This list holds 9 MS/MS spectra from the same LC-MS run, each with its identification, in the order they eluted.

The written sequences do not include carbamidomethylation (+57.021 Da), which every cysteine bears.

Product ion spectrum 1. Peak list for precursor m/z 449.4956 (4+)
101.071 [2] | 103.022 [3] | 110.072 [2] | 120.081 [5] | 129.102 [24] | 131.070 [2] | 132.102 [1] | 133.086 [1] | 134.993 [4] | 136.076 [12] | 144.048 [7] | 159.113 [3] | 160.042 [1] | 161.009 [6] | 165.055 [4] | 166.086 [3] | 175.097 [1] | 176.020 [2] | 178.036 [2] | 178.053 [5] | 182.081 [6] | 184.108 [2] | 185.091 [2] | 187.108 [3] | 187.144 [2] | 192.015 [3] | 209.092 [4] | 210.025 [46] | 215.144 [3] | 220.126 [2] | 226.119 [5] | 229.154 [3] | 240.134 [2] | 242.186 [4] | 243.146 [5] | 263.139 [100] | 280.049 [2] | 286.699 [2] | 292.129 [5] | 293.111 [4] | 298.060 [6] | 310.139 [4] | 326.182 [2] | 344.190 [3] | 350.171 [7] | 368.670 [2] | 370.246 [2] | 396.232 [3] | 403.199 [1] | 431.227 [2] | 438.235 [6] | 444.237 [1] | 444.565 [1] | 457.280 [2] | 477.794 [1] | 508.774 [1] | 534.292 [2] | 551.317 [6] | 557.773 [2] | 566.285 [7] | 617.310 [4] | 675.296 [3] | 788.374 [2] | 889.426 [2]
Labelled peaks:
| m/z | ion |
|---|---|
| 182.081 | y1 +Y |
| 310.139 | y2 +Q |
| 438.235 | y3 +K |
| 551.317 | y4 +I |
| 243.146 | b2 +NK |
| 344.190 | b3 +T |
| 457.280 | b4 +I |
| 508.774 | b9++ |
| 566.285 | b10++ +D |
| 292.129 | y2-H2O |
| 293.111 | y2-NH3 |
| 534.292 | y4-NH3 |
| 226.119 | b2-NH3 |
| 326.182 | b3-H2O |
| 557.773 | b10-NH3++ |
| 101.071 | Imm-Q |
| 136.076 | Imm-Y |
Call: NKTISTKDQDLIKQY [99%]
PTMs: none | Explained intensity: 20% | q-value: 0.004

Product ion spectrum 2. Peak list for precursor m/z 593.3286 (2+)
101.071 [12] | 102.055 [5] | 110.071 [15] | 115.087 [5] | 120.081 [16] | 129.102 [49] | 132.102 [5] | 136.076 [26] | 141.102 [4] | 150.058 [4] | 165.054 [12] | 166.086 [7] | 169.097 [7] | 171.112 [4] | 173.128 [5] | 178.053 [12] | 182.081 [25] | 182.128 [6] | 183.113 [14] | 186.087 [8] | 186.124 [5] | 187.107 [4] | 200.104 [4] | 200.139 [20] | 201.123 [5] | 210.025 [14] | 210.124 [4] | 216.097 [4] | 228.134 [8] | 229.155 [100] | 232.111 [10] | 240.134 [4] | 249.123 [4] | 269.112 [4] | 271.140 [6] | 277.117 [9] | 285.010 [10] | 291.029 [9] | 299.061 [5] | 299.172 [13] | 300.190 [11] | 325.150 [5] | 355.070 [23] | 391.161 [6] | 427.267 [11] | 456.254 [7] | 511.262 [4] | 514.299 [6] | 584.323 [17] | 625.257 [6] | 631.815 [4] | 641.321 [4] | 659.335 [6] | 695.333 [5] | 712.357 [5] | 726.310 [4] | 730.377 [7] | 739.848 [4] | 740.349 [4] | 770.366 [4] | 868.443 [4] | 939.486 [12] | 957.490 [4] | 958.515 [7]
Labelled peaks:
| m/z | ion |
|---|---|
| 132.102 | y1 +L |
| 229.155 | y2 +P |
| 300.190 | y3 +A |
| 958.515 | y10 |
| 228.134 | b2 +QV |
| 659.335 | b6 |
| 730.377 | b7 +A |
| 957.490 | b10 +GVA |
| 210.124 | b2-H2O |
| 325.150 | b3-H2O |
| 641.321 | b6-H2O |
| 712.357 | b7-H2O |
| 770.366 | b8-NH3 |
| 868.443 | b9-H2O |
| 939.486 | b10-H2O |
| 101.071 | a1 |
| 200.139 | a2 |
| 584.323 | p-H2O++ |
| 299.172 | int(AGVA) |
Call: QVDTSKAGVAPL [99%]
PTMs: none | Explained intensity: 38% | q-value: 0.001

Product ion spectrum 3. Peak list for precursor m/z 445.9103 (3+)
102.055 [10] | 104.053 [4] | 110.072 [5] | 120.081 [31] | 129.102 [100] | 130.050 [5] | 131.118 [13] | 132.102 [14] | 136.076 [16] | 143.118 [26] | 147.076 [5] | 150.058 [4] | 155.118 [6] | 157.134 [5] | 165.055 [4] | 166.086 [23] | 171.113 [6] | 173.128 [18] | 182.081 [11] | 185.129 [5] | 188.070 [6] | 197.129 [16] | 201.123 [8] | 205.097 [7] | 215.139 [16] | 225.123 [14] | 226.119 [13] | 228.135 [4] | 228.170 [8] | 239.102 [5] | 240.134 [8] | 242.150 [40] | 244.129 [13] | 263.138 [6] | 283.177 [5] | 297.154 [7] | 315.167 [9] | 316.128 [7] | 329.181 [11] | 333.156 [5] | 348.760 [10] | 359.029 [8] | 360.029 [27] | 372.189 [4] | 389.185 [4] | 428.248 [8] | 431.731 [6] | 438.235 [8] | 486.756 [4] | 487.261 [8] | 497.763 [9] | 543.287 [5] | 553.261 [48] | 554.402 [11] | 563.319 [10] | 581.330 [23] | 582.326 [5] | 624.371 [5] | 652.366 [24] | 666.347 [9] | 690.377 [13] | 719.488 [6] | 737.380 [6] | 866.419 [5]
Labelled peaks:
| m/z | ion |
|---|---|
| 182.081 | y1 +Y |
| 239.102 | y2 +G |
| 438.235 | y4 +KA |
| 553.261 | y5 +D |
| 666.347 | y6 +I |
| 737.380 | y7 +A |
| 866.419 | y8 +E |
| 497.763 | y9++ +K |
| 225.123 | b2-H2O |
| 581.330 | b5-H2O |
| 652.366 | b6-H2O |
| 102.055 | a1 |
| 215.139 | a2 |
| 315.167 | int(DKA) |
| 329.181 | int(KEA) |
| 372.189 | int(DKAG) |
| 428.248 | int(VKEA) |
| 136.076 | Imm-Y |
Call: ELVKEAIDKAGY [99%]
PTMs: none | Explained intensity: 30% | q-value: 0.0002

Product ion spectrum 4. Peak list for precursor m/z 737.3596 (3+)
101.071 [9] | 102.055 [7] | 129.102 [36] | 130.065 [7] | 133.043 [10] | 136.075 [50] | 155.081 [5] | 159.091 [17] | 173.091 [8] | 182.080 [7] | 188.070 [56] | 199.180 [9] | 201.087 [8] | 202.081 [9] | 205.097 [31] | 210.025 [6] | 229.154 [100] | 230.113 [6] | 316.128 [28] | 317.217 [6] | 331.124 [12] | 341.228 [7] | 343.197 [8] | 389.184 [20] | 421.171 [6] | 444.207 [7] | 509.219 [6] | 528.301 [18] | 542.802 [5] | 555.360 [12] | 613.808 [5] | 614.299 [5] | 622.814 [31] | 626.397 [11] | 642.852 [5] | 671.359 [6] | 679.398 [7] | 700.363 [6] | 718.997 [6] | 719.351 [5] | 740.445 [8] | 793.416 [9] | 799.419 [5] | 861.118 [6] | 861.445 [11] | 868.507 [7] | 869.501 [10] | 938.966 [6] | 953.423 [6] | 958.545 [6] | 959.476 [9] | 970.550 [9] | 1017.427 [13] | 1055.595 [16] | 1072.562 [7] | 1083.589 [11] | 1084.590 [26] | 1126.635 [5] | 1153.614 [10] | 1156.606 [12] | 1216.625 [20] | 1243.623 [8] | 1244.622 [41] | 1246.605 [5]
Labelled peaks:
| m/z | ion |
|---|---|
| 205.097 | y1 +W |
| 202.081 | b2 +SN |
| 331.124 | b3 +E |
| 444.207 | b4 +L |
| 700.363 | b6 +KQ |
| 959.476 | b9 +STA |
| 1072.562 | b10 +I |
| 793.416 | b14++ |
| 938.966 | b16++ +YQ |
| 316.128 | y2-H2O |
| 421.171 | int(QEY) |
| 101.071 | Imm-Q |
| 102.055 | Imm-E |
| 136.075 | Imm-Y |
| 159.091 | Imm-W |
Call: SNELKQSTAIQKQEYQEW [99%]
PTMs: none | Explained intensity: 24% | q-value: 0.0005

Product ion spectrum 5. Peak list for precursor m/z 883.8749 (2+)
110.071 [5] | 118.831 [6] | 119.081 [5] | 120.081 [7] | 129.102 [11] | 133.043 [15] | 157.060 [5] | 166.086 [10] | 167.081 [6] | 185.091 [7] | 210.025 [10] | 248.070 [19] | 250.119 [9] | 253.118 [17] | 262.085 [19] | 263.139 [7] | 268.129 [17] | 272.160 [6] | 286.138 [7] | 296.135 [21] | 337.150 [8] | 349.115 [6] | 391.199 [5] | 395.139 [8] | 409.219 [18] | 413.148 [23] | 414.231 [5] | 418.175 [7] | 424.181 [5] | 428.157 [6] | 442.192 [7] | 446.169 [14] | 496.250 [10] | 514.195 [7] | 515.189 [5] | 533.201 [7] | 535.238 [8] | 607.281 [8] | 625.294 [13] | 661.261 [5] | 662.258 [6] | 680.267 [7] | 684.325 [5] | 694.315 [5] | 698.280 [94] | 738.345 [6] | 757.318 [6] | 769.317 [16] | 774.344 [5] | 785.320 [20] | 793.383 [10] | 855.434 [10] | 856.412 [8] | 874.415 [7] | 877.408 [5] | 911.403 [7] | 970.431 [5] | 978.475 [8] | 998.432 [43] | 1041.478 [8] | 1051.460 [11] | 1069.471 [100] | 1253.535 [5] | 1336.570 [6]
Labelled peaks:
| m/z | ion |
|---|---|
| 166.086 | y1 +F |
| 253.118 | y2 +S |
| 413.148 | y3 +C |
| 514.195 | y4 +T |
| 698.280 | y6 +PS |
| 769.317 | y7 +A |
| 296.135 | b3 +SAH |
| 409.219 | b4 +L |
| 496.250 | b5 +S |
| 625.294 | b6 +E |
| 785.320 | b7 +C |
| 998.432 | b9 +VN |
| 1069.471 | b10 +A |
| 535.238 | b10++ |
| 395.139 | y3-H2O |
| 680.267 | y6-H2O |
| 607.281 | b6-H2O |
| 1051.460 | b10-H2O |
| 1041.478 | a10 |
| 167.081 | int(PS-H2O) |
| 185.091 | int(PS) |
| 248.070 | int(CS) |
| 262.085 | int(TC) |
| 268.129 | int(PST-H2O) |
| 286.138 | int(PST) |
| 349.115 | int(STC) |
| 446.169 | int(PSTC) |
| 533.201 | int(PSTCS) |
| 110.071 | Imm-H |
| 120.081 | Imm-F |
| 133.043 | Imm-C(cam) |
Call: SAHLSECVNAPSTCSF [99%]
PTMs: only the fixed ones | Explained intensity: 73% | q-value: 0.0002

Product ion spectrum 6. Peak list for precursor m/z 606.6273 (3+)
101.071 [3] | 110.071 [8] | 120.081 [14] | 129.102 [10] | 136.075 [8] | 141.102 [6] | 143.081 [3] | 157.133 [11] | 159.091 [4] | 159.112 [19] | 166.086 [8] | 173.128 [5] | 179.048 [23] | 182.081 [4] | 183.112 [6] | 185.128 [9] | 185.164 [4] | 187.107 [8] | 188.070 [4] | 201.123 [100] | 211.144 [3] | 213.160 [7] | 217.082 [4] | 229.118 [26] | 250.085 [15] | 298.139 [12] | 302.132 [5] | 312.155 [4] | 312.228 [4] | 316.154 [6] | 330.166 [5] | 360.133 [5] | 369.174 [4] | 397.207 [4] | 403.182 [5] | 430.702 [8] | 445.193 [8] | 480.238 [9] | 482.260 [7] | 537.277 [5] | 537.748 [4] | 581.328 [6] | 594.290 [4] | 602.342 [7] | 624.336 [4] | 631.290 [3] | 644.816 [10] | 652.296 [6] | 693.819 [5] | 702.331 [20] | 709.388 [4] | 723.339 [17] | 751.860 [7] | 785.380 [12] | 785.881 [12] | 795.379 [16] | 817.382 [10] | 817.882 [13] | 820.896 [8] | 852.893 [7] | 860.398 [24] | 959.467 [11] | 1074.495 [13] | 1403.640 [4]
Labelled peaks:
| m/z | ion |
|---|---|
| 166.086 | y1 +F |
| 537.277 | y4 +RNT |
| 652.296 | y5 +D |
| 723.339 | y6 +A |
| 860.398 | y7 +H |
| 430.702 | y7++ |
| 959.467 | y8 +V |
| 480.238 | y8++ |
| 1074.495 | y9 +D |
| 537.748 | y9++ |
| 594.290 | y10++ +L |
| 644.816 | y11++ +T |
| 1403.640 | y12 +D |
| 702.331 | y12++ |
| 751.860 | y13++ +V |
| 795.379 | y14++ +S |
| 229.118 | b2 +DL |
| 316.154 | b3 +S |
| 631.290 | b6 +VDT |
| 693.819 | y12-NH3++ |
| 298.139 | b3-H2O |
| 397.207 | b4-H2O |
| 817.882 | b15-H2O++ |
| 201.123 | a2 |
| 159.112 | int(SV-CO) |
| 187.107 | int(SV) |
| 217.082 | int(DT) |
| 302.132 | int(SVD) |
| 312.155 | int(DTL-H2O) |
| 330.166 | int(DTL) |
| 403.182 | int(SVDT) |
| 445.193 | int(DTLD) |
| 110.071 | Imm-H |
| 120.081 | Imm-F |
Call: DLSVDTLDVHADRNTF [99%]
PTMs: none | Explained intensity: 66% | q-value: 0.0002

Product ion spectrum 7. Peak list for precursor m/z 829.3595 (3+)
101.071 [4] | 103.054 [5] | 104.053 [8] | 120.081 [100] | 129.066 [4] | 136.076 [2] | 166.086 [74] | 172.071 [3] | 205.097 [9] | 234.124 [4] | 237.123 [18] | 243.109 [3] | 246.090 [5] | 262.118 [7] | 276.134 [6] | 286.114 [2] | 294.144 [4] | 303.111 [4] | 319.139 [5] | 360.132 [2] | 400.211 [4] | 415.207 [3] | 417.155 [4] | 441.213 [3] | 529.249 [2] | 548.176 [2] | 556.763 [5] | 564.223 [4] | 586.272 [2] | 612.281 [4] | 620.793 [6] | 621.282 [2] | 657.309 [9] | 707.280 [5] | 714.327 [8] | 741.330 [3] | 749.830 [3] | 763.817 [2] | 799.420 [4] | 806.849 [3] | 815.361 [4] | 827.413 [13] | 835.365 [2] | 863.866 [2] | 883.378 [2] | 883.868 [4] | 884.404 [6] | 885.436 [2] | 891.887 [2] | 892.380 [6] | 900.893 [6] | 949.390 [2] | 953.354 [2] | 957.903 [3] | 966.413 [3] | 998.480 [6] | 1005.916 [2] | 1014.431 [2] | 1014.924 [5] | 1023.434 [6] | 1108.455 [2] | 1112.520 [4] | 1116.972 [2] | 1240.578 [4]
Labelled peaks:
| m/z | ion |
|---|---|
| 166.086 | y1 +F |
| 237.123 | y2 +A |
| 294.144 | y3 +G |
| 441.213 | y4 +F |
| 172.071 | b2 +GN |
| 415.207 | b4 +SR |
| 529.249 | b6 +GG |
| 586.272 | b7 +G |
| 657.309 | b8 +A |
| 714.327 | b9 +G |
| 827.413 | b10 +L |
| 998.480 | b12 +GN |
| 1112.520 | b13 +N |
| 556.763 | b13++ |
| 1240.578 | b14 +Q |
| 620.793 | b14++ |
| 815.361 | b18++ |
| 900.893 | b21++ +GGG |
| 966.413 | b22++ +M |
| 1023.434 | b23++ +N |
| 276.134 | y3-H2O |
| 612.281 | b14-NH3++ |
| 741.330 | b17-NH3++ |
| 806.849 | b18-NH3++ |
| 835.365 | b19-NH3++ |
| 863.866 | b20-NH3++ |
| 891.887 | b21-H2O++ |
| 892.380 | b21-NH3++ |
| 957.903 | b22-NH3++ |
| 1014.431 | b23-H2O++ |
| 1014.924 | b23-NH3++ |
| 1116.972 | b25-NH3++ |
| 799.420 | a10 |
| 129.066 | int(GA) |
| 205.097 | int(FG) |
| 234.124 | int(NF-CO) |
| 243.109 | int(NQ) |
| 246.090 | int(NM) |
| 262.118 | int(NF) |
| 286.114 | int(GNN) |
| 303.111 | int(NMG) |
| 319.139 | int(NFG) |
| 360.132 | int(NMGG) |
| 101.071 | Imm-Q |
| 104.053 | Imm-M |
| 120.081 | Imm-F |
Call: GNSRGGGAGLGNNQGSNMGGGMNFGAF [99%]
PTMs: none | Explained intensity: 87% | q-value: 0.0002

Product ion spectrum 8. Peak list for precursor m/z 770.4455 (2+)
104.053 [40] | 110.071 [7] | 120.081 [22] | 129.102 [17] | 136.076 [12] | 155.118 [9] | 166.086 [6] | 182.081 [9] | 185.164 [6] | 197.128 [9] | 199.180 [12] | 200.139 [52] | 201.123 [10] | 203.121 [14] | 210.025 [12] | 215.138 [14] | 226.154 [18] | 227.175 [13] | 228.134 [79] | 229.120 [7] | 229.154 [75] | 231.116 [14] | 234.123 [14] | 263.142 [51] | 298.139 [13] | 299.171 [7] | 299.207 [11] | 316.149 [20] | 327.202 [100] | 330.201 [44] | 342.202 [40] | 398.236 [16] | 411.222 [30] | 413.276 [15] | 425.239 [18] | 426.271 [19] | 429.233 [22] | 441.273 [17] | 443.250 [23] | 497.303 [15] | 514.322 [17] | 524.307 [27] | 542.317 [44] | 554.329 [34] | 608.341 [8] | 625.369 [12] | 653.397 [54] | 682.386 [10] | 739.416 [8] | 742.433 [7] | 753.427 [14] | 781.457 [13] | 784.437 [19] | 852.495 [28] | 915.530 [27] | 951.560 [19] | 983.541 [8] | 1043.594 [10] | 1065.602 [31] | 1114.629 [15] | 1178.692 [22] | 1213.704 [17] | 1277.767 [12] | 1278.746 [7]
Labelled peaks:
| m/z | ion |
|---|---|
| 263.142 | y2 +ML |
| 915.530 | y8 |
| 1043.594 | y10 +GA |
| 1114.629 | y11 +A |
| 1213.704 | y12 +V |
| 228.134 | b2 +NL |
| 327.202 | b3 +V |
| 426.271 | b4 +V |
| 497.303 | b5 +A |
| 554.329 | b6 +G |
| 625.369 | b7 +A |
| 1065.602 | b11 |
| 1178.692 | b12 +I |
| 1277.767 | b13 +V |
| 608.341 | b7-NH3 |
| 524.307 | b11-H2O++ |
| 200.139 | a2 |
| 299.207 | a3 |
| 203.121 | int(VM-CO) |
| 226.154 | int(PK) |
| 231.116 | int(VM) |
| 299.171 | int(VAGA) |
| 653.397 | int(PKSQIV) |
| 104.053 | Imm-M |
Call: NLVVAGAPKSQIVML [99%]
PTMs: none | Explained intensity: 49% | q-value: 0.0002

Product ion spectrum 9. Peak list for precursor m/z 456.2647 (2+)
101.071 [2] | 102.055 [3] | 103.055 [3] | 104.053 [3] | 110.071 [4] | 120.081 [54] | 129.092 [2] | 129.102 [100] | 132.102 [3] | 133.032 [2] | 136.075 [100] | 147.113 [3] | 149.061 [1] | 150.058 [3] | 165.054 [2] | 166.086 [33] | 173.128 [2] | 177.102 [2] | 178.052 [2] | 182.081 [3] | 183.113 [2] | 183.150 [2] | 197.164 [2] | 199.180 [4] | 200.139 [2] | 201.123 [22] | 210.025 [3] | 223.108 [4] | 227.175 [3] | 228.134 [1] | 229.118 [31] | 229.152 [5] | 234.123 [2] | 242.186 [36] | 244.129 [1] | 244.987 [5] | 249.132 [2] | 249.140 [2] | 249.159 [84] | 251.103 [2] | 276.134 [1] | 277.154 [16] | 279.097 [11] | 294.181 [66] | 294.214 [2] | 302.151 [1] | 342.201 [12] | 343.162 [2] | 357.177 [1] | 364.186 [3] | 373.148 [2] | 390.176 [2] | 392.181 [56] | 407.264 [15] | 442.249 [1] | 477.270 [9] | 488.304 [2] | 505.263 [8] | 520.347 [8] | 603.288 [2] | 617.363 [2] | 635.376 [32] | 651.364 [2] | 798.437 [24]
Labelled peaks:
| m/z | ion |
|---|---|
| 166.086 | y1 +F |
| 294.181 | y2 +K |
| 407.264 | y3 +I |
| 520.347 | y4 +I |
| 635.376 | y5 +D |
| 798.437 | y6 +Y |
| 277.154 | b2 +IY |
| 392.181 | b3 +D |
| 505.263 | b4 +I |
| 617.363 | y5-H2O |
| 249.159 | a2 |
| 364.186 | a3 |
| 477.270 | a4 |
| 199.180 | int(II-CO) |
| 201.123 | int(DI-CO) |
| 227.175 | int(II) |
| 229.118 | int(DI) |
| 242.186 | int(IK) |
| 251.103 | int(YD-CO) |
| 279.097 | int(YD) |
| 342.201 | int(DII) |
| 120.081 | Imm-F |
| 136.075 | Imm-Y |
Call: IYDIIKF [99%]
PTMs: none | Explained intensity: 77% | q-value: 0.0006

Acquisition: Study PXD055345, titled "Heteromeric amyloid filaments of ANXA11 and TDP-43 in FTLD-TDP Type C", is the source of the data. Sample organism: Homo sapiens. For digestion, chymotrypsin was used. Instrument = Q Exactive Plus; fragmentation = HCD.